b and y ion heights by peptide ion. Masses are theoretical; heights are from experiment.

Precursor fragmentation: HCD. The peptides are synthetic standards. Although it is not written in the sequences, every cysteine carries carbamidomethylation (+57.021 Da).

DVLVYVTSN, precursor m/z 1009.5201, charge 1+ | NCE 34
• {133.0608, 6} = y1+
• {215.1026, 31} = b2+
• {220.0928, 7} = y2+
• {321.1405, 10} = y3+
• {328.1867, 100} = b3+
• {420.2089, 2} = y4+
• {427.2551, 62} = b4+
• {583.2722, 2} = y5+
• {590.3184, 17} = b5+
• {689.3868, 2} = b6+

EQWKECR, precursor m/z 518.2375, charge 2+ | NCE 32
• {175.1190, 23} = y1+
• {258.1085, 34} = b2+
• {296.6472, 4} = y4++
• {335.1496, 43} = y2+
• {389.6869, 26} = y5++
• {453.7162, 3} = y6++
• {464.1922, 65} = y3+
• {592.2872, 72} = y4+
• {701.3253, 3} = b5+
• {778.3665, 100} = y5+

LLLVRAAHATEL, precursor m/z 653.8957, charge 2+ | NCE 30
• {227.1754, 33} = b2+
• {261.1445, 8} = y2+
• {340.2595, 9} = b3+
• {362.1922, 14} = y3+
• {433.2293, 7} = y4+
• {437.7847, 72} = b8++
• {473.3033, 65} = b9++
• {523.8271, 82} = b10++
• {540.8116, 7} = y10++
• {570.2882, 13} = y5+
• {588.3484, 100} = b11++
• {595.4290, 9} = b5+
• {597.3537, 25} = y11++
• {666.4661, 10} = b6+
• {712.3624, 5} = y7+
• {737.5032, 36} = b7+
• {868.4636, 9} = y8+
• {874.5621, 40} = b8+
• {945.5992, 29} = b9+
• {967.5320, 16} = y9+
• {1046.6470, 7} = b10+
• {1080.6160, 22} = y10+

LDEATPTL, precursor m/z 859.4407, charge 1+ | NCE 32
• {229.1183, 17} = b2+
• {233.1496, 22} = y2+
• {330.2024, 100} = y3+
• {358.1609, 16} = b3+
• {429.1980, 12} = b4+
• {431.2500, 14} = y4+
• {530.2457, 8} = b5+

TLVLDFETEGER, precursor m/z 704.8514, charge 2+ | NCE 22
• {175.1190, 4} = y1+
• {215.1390, 100} = b2+
• {304.1616, 2} = y2+
• {314.2074, 81} = b3+
• {361.1830, 12} = y3+
• {427.2915, 17} = b4+
• {490.2256, 7} = y4+
• {542.3184, 14} = b5+
• {548.2513, 4} = y9++
• {591.2733, 20} = y5+
• {597.7855, 40} = y10++
• {654.3275, 3} = y11++
• {689.3868, 5} = b6+
• {720.3159, 23} = y6+
• {818.4294, 4} = b7+
• {867.3843, 32} = y7+
• {919.4771, 2} = b8+
• {982.4113, 71} = y8+
• {1048.5198, 1} = b9+
• {1095.4952, 81} = y9+
• {1194.5637, 47} = y10+

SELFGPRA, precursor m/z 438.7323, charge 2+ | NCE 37
• {217.0819, 84} = b2+
• {330.1660, 5} = b3+
• {343.2088, 10} = y3+
• {400.2303, 79} = y4+
• {547.2987, 100} = y5+
• {660.3828, 59} = y6+
• {789.4254, 2} = y7+

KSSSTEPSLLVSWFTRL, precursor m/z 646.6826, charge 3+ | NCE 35
• {132.1019, 5} = y1+
• {216.1343, 1} = b2+
• {246.1266, 10} = b5++
• {288.2030, 6} = y2+
• {359.1743, 2} = b7++
• {361.7029, 3} = y5++
• {389.2507, 18} = y3+
• {402.6903, 3} = b8++
• {405.2189, 3} = y6++
• {459.2324, 5} = b9++
• {491.2460, 2} = b5+
• {515.7744, 5} = b10++
• {536.3191, 57} = y4+
• {565.3086, 1} = b11++
• {608.8246, 1} = b12++
• {620.2886, 21} = b6+
• {722.3984, 42} = y5+
• {724.4008, 2} = y12++
• {804.3734, 23} = b8+
• {809.4304, 100} = y6+
• {903.9729, 2} = b16++
• {908.4988, 42} = y7+
• {917.4575, 58} = b9+
• {1021.5829, 11} = y8+
• {1030.5415, 35} = b10+
• {1129.6100, 4} = b11+
• {1216.6420, 3} = b12+

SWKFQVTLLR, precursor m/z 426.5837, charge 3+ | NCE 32
• {175.1190, 33} = y1+
• {201.1472, 2} = y3++
• {251.6710, 3} = y4++
• {274.1186, 17} = b2+
• {288.2030, 29} = y2+
• {401.2871, 50} = y3+
• {402.2136, 5} = b3+
• {502.3347, 100} = y4+
• {502.8162, 21} = y8++
• {549.2820, 8} = b4+
• {601.4032, 32} = y5+
• {677.3406, 13} = b5+
• {729.4617, 23} = y6+
• {776.4090, 3} = b6+
• {876.5302, 39} = y7+
• {1004.6251, 2} = y8+

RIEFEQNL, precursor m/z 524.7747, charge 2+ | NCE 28
• {132.1019, 31} = y1+
• {246.1448, 24} = y2+
• {270.1924, 9} = b2+
• {338.1767, 15} = b5++
• {399.2350, 5} = b3+
• {402.2060, 19} = b6++
• {459.2274, 10} = b7++
• {546.3035, 34} = b4+
• {675.3461, 74} = b5+
• {803.4046, 100} = b6+
• {917.4476, 57} = b7+

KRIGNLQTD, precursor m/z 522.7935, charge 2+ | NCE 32
• {134.0448, 18} = y1+
• {235.0925, 67} = y2+
• {285.2033, 11} = b2+
• {341.7216, 24} = b6++
• {363.1510, 5} = y3+
• {398.2874, 2} = b3+
• {405.7509, 38} = b7++
• {455.3089, 4} = b4+
• {456.2747, 13} = b8++
• {569.3518, 34} = b5+
• {682.4359, 53} = b6+
• {810.4944, 100} = b7+
• {916.4847, 6} = y8+

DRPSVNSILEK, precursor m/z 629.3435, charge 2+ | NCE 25
• {147.1128, 26} = y1+
• {272.1353, 11} = b2+
• {276.1554, 20} = y2+
• {378.6854, 5} = b7++
• {389.2395, 14} = y3+
• {435.2274, 5} = b8++
• {491.7694, 6} = b9++
• {493.7795, 4} = y9++
• {555.2885, 2} = b5+
• {556.2908, 2} = b10++
• {571.8300, 100} = y10++
• {669.3315, 3} = b6+
• {703.3985, 1} = y6+
• {756.3635, 12} = b7+
• {869.4476, 27} = b8+
• {982.5316, 27} = b9+
• {986.5517, 19} = y9+
• {1111.5742, 27} = b10+

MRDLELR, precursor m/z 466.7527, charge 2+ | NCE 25
• {175.1190, 21} = y1+
• {288.1489, 5} = b2+
• {288.2030, 100} = y2+
• {401.2325, 2} = y6++
• {403.1758, 13} = b3+
• {417.2456, 2} = y3+
• {516.2599, 4} = b4+
• {530.3297, 14} = y4+
• {645.3025, 94} = b5+
• {758.3865, 18} = b6+